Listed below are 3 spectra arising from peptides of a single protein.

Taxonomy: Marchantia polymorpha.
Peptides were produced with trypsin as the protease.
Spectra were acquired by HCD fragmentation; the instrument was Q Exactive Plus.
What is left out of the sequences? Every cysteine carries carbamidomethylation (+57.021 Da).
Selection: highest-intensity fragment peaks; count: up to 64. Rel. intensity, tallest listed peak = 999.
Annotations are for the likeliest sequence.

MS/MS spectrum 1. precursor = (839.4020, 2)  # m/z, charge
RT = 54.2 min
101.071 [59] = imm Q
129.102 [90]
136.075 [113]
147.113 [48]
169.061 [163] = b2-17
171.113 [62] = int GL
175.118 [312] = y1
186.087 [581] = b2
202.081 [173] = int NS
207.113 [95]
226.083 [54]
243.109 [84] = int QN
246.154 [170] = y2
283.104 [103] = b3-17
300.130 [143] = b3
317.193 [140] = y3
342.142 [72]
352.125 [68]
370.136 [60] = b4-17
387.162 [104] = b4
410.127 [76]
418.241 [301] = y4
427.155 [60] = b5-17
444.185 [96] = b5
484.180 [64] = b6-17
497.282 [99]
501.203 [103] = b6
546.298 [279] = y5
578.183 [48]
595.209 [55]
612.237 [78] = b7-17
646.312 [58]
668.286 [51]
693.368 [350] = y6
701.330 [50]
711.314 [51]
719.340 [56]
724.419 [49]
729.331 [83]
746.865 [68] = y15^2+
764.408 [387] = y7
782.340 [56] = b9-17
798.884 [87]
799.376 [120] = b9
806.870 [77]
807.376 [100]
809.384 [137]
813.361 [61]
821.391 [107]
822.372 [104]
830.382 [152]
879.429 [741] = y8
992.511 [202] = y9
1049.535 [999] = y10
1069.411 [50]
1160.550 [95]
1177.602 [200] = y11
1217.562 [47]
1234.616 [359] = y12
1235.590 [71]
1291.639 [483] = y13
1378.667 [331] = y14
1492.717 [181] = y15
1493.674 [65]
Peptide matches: {"GQNSGGQGLDAFQTAAR": "secure, 99%"}

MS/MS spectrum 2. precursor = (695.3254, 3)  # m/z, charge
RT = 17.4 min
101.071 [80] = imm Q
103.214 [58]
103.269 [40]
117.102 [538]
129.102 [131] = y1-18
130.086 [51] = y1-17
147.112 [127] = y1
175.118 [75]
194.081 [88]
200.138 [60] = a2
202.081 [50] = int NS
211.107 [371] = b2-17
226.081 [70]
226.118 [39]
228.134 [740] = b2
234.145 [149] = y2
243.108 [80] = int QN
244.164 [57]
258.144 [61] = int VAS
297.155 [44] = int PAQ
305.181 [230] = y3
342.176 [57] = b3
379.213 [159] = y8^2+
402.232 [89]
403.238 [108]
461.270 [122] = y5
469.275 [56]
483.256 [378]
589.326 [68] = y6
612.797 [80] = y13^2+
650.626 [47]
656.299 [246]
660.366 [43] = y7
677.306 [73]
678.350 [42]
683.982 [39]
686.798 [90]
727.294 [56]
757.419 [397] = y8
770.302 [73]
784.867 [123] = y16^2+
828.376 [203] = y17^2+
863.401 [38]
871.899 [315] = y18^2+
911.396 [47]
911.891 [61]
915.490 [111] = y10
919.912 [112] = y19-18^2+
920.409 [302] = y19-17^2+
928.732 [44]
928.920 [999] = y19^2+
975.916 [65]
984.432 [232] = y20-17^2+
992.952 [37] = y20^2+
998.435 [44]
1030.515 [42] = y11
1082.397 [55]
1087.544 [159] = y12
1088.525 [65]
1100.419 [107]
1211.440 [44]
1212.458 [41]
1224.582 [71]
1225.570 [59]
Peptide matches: {"VQNSSSQEHGDSAPAQGVASK": "secure, 99%"}

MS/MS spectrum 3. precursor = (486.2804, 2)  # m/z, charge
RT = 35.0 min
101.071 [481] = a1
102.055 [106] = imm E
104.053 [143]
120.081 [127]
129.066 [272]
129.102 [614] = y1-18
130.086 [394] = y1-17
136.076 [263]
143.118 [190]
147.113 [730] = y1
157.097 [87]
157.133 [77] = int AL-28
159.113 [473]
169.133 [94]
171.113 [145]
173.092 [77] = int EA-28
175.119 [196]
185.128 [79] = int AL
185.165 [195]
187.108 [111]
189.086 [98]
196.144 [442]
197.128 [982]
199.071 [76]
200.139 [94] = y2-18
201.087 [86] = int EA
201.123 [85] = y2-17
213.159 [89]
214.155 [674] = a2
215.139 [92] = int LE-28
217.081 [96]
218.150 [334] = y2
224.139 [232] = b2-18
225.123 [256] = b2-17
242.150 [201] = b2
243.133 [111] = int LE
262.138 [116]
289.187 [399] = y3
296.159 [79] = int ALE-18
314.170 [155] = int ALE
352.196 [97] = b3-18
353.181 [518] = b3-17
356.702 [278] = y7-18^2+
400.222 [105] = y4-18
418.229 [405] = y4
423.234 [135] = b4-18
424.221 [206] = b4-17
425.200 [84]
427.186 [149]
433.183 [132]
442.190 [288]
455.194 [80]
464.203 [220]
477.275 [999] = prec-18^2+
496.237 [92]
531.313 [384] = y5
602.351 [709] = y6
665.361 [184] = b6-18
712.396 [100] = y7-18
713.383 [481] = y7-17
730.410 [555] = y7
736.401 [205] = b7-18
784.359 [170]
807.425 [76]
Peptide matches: {"QIQALEAAK": "secure, 99%"}

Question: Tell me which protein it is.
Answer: Uncharacterized protein (AXG93_2818s1330, A0A176VZ20).

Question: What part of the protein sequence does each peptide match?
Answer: VQNSSSQEHGDSAPAQGVASK (92-112), QIQALEAAK (146-154), GQNSGGQGLDAFQTAAR (235-251).

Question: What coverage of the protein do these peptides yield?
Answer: Covered residues: 47/399 (12%).